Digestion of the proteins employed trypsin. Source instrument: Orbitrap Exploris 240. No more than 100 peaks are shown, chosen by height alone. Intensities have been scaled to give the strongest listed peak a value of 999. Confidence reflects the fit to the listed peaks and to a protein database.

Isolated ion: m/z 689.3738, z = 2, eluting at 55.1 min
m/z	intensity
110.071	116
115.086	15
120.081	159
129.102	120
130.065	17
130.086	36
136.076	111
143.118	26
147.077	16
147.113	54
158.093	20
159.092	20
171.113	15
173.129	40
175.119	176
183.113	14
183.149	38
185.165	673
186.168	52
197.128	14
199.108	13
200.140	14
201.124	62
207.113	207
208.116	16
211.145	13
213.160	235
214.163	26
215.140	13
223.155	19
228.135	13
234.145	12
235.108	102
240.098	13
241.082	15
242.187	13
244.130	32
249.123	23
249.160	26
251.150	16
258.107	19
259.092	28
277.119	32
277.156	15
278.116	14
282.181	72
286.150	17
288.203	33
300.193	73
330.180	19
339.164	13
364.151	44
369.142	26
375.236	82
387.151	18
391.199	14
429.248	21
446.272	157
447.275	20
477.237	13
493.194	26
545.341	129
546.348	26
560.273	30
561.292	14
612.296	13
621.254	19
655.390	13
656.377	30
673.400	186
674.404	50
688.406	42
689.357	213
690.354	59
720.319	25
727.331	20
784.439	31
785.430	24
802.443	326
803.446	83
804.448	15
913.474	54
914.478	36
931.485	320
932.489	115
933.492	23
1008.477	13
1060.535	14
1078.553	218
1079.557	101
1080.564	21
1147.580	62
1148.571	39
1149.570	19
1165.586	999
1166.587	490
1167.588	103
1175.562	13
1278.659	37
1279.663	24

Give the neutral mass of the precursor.
From (m/z − 1.00728) × 2 we get 1376.733 Da.

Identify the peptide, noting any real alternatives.
VISFEEQVASIR
Estimated confidence: very strong

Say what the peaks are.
{"1165.586": "y10", "185.165": "a2", "1166.587": "y10 M+1", "802.443": "y7", "931.485": "y8", "213.160": "b2", "1078.553": "y9", "207.113": "internal-SF-CO", "673.400": "y6", "175.119": "y1", "120.081": "imm. F", "446.272": "y4", "545.341": "y5", "932.489": "y8 M+1", "1167.588": "y10 M+2", "235.108": "internal-SF", "1079.557": "y9 M+1", "803.446": "y7 M+1", "375.236": "y3", "300.193": "b3", "282.181": "b3-H2O", "201.124": "internal-IS", "1147.580": "y10-H2O", "913.474": "y8-H2O", "186.168": "a2 M+1", "674.404": "y6 M+1", "364.151": "internal-SFE", "173.129": "internal-IS-CO", "1278.659": "y11", "914.478": "y8-H2O M+1", "288.203": "y2", "277.119": "internal-FE", "784.439": "y7-H2O", "656.377": "y6-NH3", "259.092": "internal-EE", "369.142": "internal-EEQ-H2O", "143.118": "internal-VA-CO", "546.348": "y5 M+1", "493.194": "internal-SFEE", "214.163": "b2 M+1", "1279.663": "y11 M+1", "933.492": "y8 M+2", "249.123": "internal-FE-CO", "429.248": "b4-H2O", "1080.564": "y9 M+2", "158.093": "y1-NH3", "447.275": "y4 M+1", "258.107": "internal-EQ", "387.151": "internal-EEQ", "208.116": "internal-SF-CO M+1", "171.113": "internal-VA", "804.448": "y7 M+2", "241.082": "internal-EE-H2O", "183.113": "internal-IS-H2O", "200.140": "internal-QV-CO", "1060.535": "y9-H2O", "228.135": "internal-QV", "240.098": "internal-EQ-H2O", "477.237": "internal-ISFE", "655.390": "y6-H2O"}

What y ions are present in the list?
y1, y2, y3, y4, y5, y6, y7, y8, y9, y10 and y11.

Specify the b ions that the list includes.
b2 and b3.